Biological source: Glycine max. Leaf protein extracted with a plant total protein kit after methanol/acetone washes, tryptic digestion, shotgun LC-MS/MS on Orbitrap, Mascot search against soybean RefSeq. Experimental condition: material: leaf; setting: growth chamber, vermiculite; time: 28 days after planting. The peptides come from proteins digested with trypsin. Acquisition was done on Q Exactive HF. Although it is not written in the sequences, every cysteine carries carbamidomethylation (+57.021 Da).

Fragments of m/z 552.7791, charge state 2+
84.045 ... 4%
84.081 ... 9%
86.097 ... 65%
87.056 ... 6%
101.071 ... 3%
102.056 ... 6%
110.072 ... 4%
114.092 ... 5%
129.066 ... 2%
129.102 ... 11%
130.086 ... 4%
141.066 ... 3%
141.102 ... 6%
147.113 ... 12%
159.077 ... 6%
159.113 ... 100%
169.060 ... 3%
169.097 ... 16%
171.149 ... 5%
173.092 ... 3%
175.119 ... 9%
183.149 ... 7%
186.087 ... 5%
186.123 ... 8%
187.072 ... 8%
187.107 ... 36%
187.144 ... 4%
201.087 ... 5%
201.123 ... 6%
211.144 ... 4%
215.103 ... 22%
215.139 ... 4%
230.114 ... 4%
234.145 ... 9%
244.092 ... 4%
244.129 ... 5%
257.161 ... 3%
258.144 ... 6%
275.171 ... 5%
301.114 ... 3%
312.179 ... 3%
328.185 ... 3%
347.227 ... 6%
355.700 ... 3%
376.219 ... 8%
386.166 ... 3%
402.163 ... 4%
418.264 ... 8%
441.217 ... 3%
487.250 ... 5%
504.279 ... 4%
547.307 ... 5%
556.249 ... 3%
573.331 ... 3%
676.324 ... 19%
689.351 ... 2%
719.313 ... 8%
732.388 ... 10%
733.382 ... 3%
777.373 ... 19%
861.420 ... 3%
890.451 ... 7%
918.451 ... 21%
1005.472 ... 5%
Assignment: VDLTGDQTQK
Probability: 0.99
Mods: none
Error: -2.0 ppm
Intensity explained: 43%
Bond coverage: 7 of 9
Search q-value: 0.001
Protein: peptidylprolyl isomerase (GLYMA_12G048900, I1LQA2)
Residues: 114-123
Marked peaks: 84.05 immonium Q-NH3 | 84.08 immonium K-NH3 | 86.10 immonium L/I | 101.07 immonium Q | 129.10 y1-H2O+ | 130.09 y1-NH3+ | 147.11 y1+ | 187.11 a2+ | 215.10 b2+ | 257.16 y2-H2O+ | 258.14 y2-NH3+ | 275.17 y2+ | 301.11 int(GDQ) | 328.19 b3+ | 376.22 y3+ | 402.16 int(TGDQ) | 487.25 y4-NH3+ | 504.28 y4+ | 676.32 y6+ | 777.37 y7+ | 890.45 y8+
Likely co-fragmented peptide: SVGEGQEALSK/2 at m/z 552.78, with 234.15 y2+ | 244.13 b3+ | 347.23 y3+ | 418.26 y4+ | 547.31 y5+ | 732.39 y7+ | 918.45 y9+